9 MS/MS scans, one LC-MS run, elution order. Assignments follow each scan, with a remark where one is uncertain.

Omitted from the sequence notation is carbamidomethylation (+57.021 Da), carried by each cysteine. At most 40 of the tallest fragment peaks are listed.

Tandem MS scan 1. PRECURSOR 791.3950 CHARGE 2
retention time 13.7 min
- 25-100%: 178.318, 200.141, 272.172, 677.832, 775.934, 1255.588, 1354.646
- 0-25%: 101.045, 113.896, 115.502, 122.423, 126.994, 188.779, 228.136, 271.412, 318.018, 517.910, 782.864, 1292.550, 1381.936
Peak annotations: [(272.172, "y2"), (1255.588, "y10"), (1354.646, "y11"), (677.832, "y11^2"), (228.136, "b2"), (200.141, "a2")]
Top hit: NIVECNSHVKEPR [fairly confident, 90%]
Modifications: only the fixed ones | Chemical formula: C65H108N22O22S | Neutral mass: 1580.775 Da

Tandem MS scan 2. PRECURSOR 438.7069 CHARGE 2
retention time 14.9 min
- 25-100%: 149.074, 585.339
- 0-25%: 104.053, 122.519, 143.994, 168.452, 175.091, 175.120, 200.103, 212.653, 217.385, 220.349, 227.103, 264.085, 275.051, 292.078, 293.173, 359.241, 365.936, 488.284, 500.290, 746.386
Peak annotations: [(175.120, "y1"), (359.241, "y3"), (488.284, "y4"), (585.339, "y5"), (293.173, "y5^2"), (292.078, "b2"), (264.085, "a2"), (227.103, "int(PE)"), (104.053, "imm(M)")]
Top hit: MCPEIAR [confident, 98%]
Modifications: only the fixed ones | Chemical formula: C35H61N11O11S2 | Neutral mass: 875.399 Da

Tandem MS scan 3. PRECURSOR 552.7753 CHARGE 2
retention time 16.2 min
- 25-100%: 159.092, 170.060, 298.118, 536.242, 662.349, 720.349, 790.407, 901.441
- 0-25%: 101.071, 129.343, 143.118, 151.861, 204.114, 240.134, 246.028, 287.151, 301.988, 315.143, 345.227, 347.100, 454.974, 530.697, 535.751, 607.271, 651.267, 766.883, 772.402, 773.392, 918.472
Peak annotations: [(790.407, "y6"), (918.472, "y7"), (315.143, "b2"), (901.441, "y7-NH3"), (298.118, "b2-NH3"), (287.151, "a2"), (101.071, "imm(Q)"), (159.092, "imm(W)")]
Top hit: WQFPAHYR [leaning, 80%]
Neutral mass: 1103.536 Da

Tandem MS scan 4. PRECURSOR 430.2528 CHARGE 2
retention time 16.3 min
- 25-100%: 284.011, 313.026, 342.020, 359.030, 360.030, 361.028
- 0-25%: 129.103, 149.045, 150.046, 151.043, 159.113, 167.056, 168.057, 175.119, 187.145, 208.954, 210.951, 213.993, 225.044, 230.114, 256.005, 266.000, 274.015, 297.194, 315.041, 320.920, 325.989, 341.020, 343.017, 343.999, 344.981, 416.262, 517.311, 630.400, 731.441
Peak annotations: [(175.119, "y1"), (416.262, "y3"), (517.311, "y4"), (630.400, "y5"), (731.441, "y6"), (230.114, "b3")]
Top hit: GATLTLQR [fairly confident, 90%]
Modifications: none | Chemical formula: C36H66N12O12 | Neutral mass: 858.491 Da

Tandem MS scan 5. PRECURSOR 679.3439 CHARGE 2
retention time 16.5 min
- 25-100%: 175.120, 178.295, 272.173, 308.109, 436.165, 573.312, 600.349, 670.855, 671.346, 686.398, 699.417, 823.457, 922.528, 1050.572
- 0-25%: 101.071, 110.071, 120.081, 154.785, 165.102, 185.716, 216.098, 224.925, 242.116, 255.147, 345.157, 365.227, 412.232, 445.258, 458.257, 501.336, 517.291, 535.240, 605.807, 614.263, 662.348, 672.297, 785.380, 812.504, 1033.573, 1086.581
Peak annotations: [(175.120, "y1"), (445.258, "y4"), (573.312, "y6"), (686.398, "y7"), (823.457, "y8"), (412.232, "y8^2"), (922.528, "y9"), (1050.572, "y10"), (605.807, "y11^2"), (308.109, "b2"), (436.165, "b3"), (535.240, "b4"), (672.297, "b5"), (785.380, "b6"), (517.291, "y10-NH3^2"), (101.071, "imm(Q)"), (110.071, "imm(H)"), (120.081, "imm(F)")]
Top hit: FCQVHLGAAAQR [confident, 99%]
Modifications: only the fixed ones | Chemical formula: C58H92N20O16S | Neutral mass: 1356.673 Da

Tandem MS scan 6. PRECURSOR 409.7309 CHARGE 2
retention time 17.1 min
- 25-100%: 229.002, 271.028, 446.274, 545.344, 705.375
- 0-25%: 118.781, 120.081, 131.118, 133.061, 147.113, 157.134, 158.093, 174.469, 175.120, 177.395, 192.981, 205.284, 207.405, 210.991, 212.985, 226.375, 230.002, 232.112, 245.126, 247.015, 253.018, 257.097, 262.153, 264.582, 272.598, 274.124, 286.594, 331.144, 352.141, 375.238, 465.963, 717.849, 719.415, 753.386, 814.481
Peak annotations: [(175.120, "y1"), (262.153, "y2"), (375.238, "y3"), (446.274, "y4"), (545.344, "y5"), (705.375, "y6"), (274.124, "b2"), (158.093, "y1-NH3"), (245.126, "y2-NH3"), (331.144, "int(CVA)")]
Top hit: ICVALSR [confident, 99%]
Modifications: only the fixed ones | Chemical formula: C34H63N11O10S | Neutral mass: 817.447 Da

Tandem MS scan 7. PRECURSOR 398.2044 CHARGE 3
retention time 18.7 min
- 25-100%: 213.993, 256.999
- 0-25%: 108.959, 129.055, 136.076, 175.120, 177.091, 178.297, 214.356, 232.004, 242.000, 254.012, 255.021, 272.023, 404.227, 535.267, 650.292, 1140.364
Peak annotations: [(175.120, "y1"), (404.227, "y3"), (535.267, "y4"), (650.292, "y5")]
Top hit: TALSAVDMTQR [fairly confident, 90%]
Modifications: none | Chemical formula: C48H85N15O18S | Neutral mass: 1191.591 Da

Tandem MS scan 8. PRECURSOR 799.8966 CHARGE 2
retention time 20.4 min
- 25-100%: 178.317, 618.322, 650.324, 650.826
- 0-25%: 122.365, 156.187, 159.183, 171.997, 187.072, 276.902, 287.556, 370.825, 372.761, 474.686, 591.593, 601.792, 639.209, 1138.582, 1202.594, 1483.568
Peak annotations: [(1202.594, "y10"), (601.792, "y10^2"), (650.324, "y11^2"), (187.072, "b2"), (1138.582, "y10-CH4SO"), (618.322, "y11-CH4SO^2"), (650.826, "y11^2 iso1")]
Top hit: GELPPELVQQM[Oxidation]EGR [tentative, 60%]
Neutral mass: 1597.779 Da

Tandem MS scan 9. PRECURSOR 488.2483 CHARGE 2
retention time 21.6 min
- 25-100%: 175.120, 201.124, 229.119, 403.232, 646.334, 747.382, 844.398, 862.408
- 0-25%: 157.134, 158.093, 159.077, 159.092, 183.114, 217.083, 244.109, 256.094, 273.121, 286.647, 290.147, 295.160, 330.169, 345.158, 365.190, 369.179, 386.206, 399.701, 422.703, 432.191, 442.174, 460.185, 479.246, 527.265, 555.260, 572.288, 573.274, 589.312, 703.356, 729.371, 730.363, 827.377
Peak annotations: [(175.120, "y1"), (290.147, "y2"), (403.232, "y3"), (589.312, "y4"), (295.160, "y4^2"), (646.334, "y5"), (747.382, "y6"), (862.408, "y7"), (229.119, "b2"), (330.169, "b3"), (573.274, "b5"), (158.093, "y1-NH3"), (273.121, "y2-NH3"), (386.206, "y3-NH3"), (572.288, "y4-NH3"), (286.647, "y4-NH3^2"), (729.371, "y6-H2O"), (730.363, "y6-NH3"), (365.190, "y6-H2O^2"), (844.398, "y7-H2O"), (422.703, "y7-H2O^2"), (369.179, "b4-H2O"), (555.260, "b5-H2O"), (201.124, "a2"), (479.246, "precursor-H2O^2"), (159.077, "int(TG)"), (217.083, "int(DT)"), (244.109, "int(GW)"), (345.158, "int(TGW)"), (460.185, "int(DTGW)"), (159.092, "imm(W)")]
Top hit: IDTGWLDR [confident, 99%]
Modifications: none | Chemical formula: C43H66N12O14 | Neutral mass: 974.482 Da

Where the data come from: The sample analysed here came from Homo sapiens. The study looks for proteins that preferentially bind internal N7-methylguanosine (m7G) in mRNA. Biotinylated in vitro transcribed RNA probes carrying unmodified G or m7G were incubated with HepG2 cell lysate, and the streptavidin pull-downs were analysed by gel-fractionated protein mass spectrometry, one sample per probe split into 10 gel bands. Experimental condition: strain: HepG2; material: cell lysate; extract: biotinylated RNA probe streptavidin pull-down; fraction: gel band 01. The enzyme used for digestion was trypsin. The measurements were made on Orbitrap Fusion Lumos.